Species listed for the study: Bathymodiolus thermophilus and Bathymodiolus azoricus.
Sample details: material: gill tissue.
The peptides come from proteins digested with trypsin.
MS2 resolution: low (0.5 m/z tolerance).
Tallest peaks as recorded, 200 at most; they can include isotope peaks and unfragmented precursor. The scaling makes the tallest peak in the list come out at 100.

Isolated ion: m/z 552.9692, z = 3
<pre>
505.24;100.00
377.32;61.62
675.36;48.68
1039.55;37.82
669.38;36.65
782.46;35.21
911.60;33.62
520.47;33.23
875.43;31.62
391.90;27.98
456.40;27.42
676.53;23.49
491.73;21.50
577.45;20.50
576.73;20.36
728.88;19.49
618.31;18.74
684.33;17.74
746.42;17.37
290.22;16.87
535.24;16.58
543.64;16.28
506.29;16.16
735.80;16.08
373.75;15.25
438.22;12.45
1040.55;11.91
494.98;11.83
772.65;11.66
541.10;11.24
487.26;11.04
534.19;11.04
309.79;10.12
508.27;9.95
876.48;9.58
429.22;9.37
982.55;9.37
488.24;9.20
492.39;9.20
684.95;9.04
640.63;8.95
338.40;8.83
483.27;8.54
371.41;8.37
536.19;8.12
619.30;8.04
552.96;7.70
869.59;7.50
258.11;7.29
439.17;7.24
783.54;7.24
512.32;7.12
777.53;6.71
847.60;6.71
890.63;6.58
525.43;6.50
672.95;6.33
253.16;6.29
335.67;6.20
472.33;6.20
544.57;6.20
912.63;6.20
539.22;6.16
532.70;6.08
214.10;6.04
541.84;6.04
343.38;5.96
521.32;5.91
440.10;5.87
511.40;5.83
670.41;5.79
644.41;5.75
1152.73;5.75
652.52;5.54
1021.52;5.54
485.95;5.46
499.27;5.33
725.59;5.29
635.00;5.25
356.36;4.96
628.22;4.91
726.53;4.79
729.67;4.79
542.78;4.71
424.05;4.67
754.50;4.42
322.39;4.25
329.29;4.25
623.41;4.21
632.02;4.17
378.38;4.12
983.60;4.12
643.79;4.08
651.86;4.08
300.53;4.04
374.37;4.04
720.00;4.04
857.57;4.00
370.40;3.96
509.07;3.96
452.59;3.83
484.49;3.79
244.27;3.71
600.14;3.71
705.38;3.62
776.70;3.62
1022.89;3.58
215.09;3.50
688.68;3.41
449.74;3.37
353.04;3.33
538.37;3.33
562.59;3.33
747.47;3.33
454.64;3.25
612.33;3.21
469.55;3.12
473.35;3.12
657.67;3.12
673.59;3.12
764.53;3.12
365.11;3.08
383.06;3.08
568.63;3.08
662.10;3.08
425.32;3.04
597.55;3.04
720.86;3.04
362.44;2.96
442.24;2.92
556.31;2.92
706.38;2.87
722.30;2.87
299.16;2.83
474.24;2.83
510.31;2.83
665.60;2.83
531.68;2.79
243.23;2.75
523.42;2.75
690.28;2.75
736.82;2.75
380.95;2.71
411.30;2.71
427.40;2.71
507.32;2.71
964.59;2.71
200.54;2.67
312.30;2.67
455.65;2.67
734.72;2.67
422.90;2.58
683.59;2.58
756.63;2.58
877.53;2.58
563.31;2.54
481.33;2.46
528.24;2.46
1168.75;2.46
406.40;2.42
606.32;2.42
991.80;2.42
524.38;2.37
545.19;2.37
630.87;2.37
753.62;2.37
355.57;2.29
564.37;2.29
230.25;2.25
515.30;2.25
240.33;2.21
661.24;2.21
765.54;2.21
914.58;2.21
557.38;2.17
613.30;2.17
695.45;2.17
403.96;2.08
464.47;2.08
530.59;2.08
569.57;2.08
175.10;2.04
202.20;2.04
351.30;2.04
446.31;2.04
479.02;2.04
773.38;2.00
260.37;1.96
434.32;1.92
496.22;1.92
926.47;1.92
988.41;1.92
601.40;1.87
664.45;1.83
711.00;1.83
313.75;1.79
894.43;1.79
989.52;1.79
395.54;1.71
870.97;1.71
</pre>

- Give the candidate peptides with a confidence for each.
  ISGLGQLIEAGIQSDR
How sure: 0.99

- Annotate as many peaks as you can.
  y1 (175.10), y2 (290.22), y3 (377.32), y4 (505.24), y5 (618.31), y5^2 (309.79), y6 (675.36), y6^2 (338.40), y7 (746.42), y7^2 (373.75), y8 (875.43), y8^2 (438.22), y9 (988.41), y9^2 (494.98), y14^2 (728.88), y15^2 (772.65), b3 (258.11), b6 (556.31), b7 (669.38), b8 (782.46), b8^2 (391.90), b9 (911.60), b9^2 (456.40), b10 (982.55), b10^2 (491.73), b11 (1039.55), b11^2 (520.47), b12 (1152.73), b12^2 (576.73), b14^2 (684.33), y4-18 (487.26), y8-18^2 (429.22), y3 iso1 (378.38), y4 iso1 (506.29), y5 iso1 (619.30), b7 iso1 (670.41), y6 iso1 (676.53), y7 iso1 (747.47), b8 iso1 (783.54), y8 iso1 (876.48), b9 iso1 (912.63), b10 iso1 (983.60), b11 iso1 (1040.55)